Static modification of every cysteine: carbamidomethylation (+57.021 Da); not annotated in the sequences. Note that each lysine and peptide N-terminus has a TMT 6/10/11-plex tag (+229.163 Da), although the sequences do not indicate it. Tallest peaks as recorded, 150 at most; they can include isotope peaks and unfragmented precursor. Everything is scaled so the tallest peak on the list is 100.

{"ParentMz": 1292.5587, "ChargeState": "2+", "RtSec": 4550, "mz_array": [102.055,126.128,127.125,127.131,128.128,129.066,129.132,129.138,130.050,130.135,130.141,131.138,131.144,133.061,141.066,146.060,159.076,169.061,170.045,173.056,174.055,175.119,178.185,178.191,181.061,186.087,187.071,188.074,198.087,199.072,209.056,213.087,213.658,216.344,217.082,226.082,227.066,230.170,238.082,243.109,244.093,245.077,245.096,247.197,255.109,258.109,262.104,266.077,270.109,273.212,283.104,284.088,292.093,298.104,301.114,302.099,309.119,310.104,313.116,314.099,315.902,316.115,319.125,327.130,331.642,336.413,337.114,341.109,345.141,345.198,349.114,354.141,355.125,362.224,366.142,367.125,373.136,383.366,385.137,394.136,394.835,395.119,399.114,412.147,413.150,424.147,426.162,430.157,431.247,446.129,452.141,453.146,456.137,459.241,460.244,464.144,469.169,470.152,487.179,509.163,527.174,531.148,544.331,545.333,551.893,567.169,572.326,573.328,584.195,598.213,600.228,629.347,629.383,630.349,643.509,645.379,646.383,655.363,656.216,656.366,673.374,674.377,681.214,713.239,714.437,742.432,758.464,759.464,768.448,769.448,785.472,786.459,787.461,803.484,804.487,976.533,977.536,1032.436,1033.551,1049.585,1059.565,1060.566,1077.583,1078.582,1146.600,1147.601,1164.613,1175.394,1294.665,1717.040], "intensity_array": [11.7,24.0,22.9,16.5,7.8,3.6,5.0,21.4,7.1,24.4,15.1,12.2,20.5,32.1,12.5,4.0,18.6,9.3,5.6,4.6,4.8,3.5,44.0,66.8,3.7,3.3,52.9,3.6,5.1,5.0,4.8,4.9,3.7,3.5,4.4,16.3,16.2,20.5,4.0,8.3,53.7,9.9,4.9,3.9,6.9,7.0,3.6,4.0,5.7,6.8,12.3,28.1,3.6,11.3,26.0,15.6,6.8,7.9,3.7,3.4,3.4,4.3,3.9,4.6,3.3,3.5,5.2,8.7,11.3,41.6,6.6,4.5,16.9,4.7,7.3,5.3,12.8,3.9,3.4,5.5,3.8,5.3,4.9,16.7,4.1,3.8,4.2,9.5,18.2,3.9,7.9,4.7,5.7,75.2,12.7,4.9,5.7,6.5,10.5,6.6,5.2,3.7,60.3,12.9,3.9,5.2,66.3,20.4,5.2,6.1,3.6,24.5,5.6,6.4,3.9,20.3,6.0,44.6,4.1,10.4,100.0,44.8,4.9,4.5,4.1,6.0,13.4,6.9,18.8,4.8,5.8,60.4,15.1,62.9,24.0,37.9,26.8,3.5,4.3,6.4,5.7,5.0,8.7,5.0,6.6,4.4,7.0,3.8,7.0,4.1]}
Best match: DNLTLW[Trp->Kynurenin]TSENQGDEGDAGEGEN (tentative, 40%)
Observed mass: 2583.103 Da
Peak identities: [(133.061, "y1"), (262.104, "y2"), (319.125, "y3"), (345.198, "b1"), (459.241, "b2"), (572.326, "b3"), (673.374, "b4"), (786.459, "b5"), (976.533, "b6"), (1077.583, "b7"), (1164.613, "b8"), (244.093, "y2-H2O"), (245.077, "y2-NH3"), (301.114, "y3-H2O"), (302.099, "y3-NH3"), (430.157, "y4-H2O"), (487.179, "y5-H2O"), (655.363, "b4-H2O"), (768.448, "b5-H2O"), (1059.565, "b7-H2O"), (1146.600, "b8-H2O"), (431.247, "a2"), (544.331, "a3"), (645.379, "a4"), (758.464, "a5"), (1049.585, "a7"), (129.066, "int AG"), (159.076, "int EG-CO"), (169.061, "int EG-H2O"), (173.056, "int GD"), (186.087, "int QG"), (187.071, "int EG"), (199.072, "int SE-H2O"), (217.082, "int SE"), (243.109, "int NQ"), (258.109, "int AGE"), (298.104, "int EGE-H2O"), (316.115, "int EGE"), (373.136, "int EGDA"), (102.055, "imm. E"), (230.170, "whole tag"), (126.128, "tag reporter"), (127.125, "tag reporter"), (127.131, "tag reporter"), (128.128, "tag reporter"), (129.132, "tag reporter"), (129.138, "tag reporter"), (130.135, "tag reporter"), (130.141, "tag reporter"), (131.138, "tag reporter"), (131.144, "tag reporter"), (188.074, "int EG iso1"), (245.096, "y2-H2O iso1"), (460.244, "b2 iso1"), (545.333, "a3 iso1"), (573.328, "b3 iso1"), (646.383, "a4 iso1"), (656.366, "b4-H2O iso1"), (674.377, "b4 iso1"), (759.464, "a5 iso1"), (769.448, "b5-H2O iso1"), (787.461, "b5 iso1"), (977.536, "b6 iso1"), (1060.566, "b7-H2O iso1"), (1078.582, "b7 iso1"), (1147.601, "b8-H2O iso1")]

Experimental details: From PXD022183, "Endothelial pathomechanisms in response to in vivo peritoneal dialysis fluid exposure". The sample analysed here came from Homo sapiens. The peptides come from proteins digested with trypsin. Fragmentation by HCD; spectra measured on Q Exactive.